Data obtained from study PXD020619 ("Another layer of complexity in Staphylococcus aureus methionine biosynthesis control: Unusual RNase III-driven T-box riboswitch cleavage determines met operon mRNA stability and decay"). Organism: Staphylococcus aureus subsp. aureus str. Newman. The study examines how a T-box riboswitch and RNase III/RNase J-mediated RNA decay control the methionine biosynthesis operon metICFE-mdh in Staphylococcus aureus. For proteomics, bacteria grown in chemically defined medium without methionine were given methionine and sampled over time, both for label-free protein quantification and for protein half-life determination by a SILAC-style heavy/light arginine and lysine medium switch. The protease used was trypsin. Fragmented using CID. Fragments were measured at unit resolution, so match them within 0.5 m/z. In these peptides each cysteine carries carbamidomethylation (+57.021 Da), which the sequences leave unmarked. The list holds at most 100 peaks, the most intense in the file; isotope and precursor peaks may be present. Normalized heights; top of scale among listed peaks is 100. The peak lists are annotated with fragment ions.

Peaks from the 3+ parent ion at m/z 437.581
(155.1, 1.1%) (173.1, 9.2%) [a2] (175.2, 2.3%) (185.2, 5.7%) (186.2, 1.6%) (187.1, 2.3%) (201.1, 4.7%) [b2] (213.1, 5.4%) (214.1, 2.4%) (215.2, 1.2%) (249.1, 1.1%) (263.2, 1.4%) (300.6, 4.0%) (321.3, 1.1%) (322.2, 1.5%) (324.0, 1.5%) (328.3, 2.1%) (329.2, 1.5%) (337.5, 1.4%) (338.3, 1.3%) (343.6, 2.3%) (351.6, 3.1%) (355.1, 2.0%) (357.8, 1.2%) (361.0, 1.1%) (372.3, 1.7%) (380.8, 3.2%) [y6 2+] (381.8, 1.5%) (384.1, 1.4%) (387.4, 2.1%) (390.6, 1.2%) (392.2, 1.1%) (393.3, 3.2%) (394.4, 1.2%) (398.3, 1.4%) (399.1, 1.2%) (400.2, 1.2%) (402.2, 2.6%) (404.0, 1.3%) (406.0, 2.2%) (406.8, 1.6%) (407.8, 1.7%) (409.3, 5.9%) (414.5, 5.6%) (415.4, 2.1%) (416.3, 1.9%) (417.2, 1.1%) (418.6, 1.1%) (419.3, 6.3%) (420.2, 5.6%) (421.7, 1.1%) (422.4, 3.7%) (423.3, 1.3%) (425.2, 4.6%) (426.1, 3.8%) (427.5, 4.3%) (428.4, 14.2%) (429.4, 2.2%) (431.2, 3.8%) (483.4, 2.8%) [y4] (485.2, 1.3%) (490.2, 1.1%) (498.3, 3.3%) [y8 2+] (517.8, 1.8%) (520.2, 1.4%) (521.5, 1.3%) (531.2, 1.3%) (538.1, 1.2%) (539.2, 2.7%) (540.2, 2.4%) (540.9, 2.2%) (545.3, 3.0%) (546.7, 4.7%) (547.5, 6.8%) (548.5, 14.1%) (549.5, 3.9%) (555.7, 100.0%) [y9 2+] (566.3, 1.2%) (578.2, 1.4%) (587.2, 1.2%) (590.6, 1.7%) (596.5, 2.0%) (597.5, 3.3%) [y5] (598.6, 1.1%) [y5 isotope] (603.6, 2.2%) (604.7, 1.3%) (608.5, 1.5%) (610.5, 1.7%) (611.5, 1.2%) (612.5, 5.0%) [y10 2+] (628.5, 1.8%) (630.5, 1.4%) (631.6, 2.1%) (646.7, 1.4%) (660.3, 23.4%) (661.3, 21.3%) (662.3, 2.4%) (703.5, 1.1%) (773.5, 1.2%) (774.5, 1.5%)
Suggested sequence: SLDK[Label:13C(6)15N(2)]VYNQTVK[Label:13C(6)15N(2)]
Estimated confidence: secure, 98%
Molecular formula: C45[13C]12H95N11[15N]4O19; Share of listed intensity explained: 33%; Bond coverage: 6 of 10; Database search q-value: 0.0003; Protein's organism: Staphylococcus aureus; Observed mass: 1309.721 Da